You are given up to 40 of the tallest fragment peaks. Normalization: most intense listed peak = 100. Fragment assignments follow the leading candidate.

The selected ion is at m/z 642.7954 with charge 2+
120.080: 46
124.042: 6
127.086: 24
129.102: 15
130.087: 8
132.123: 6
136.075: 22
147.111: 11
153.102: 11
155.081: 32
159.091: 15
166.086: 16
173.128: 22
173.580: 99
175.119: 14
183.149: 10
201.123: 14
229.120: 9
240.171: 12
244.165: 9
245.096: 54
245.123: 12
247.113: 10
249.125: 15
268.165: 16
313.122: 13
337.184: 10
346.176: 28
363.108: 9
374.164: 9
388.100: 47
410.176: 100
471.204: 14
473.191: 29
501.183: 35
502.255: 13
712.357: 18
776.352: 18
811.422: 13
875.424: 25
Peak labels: 166.086: y1 +F, 313.122: y2 +M[Oxidation], 410.176: y3 +P, 155.081: b2 +GP, 268.165: b3 +L, 776.352: b7, 875.424: b8 +V, 249.125: y2-CH4SO, 346.176: y3-CH4SO, 712.357: b7-CH4SO, 811.422: b8-CH4SO, 127.086: a2, 240.171: a3, 120.080: imm(F)
Peptide: GPLC[Methylthio]LVM[Oxidation]VPM[Oxidation]F - 99%
PTMs: methylthio (MMTS) blocking on C4, oxidation on M7 and oxidation on M10 | Elemental formula: C57H93N11O14S4 | Monoisotopic mass: 1283.5786 Da | Cleavages seen: 6 of 10 | Protein: Lacrein (Gm1553, Q66VB7) | Position in protein: 84-94 | Taxon: Mus musculus | Measured neutral mass: 1283.576 Da

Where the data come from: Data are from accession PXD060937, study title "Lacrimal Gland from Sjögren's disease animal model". Organism of origin: Mus musculus. Experimental condition: material: lacrimal gland; strain: NOR/LtJ (NOD-derived); health: Sjögren's disease model (dry eye); time: 38 weeks of age; extract: urea lysate, S-Trap tryptic digest. The sample was digested using trypsin. Tandem mass spectra were obtained on Orbitrap Fusion ETD by means of HCD fragmentation.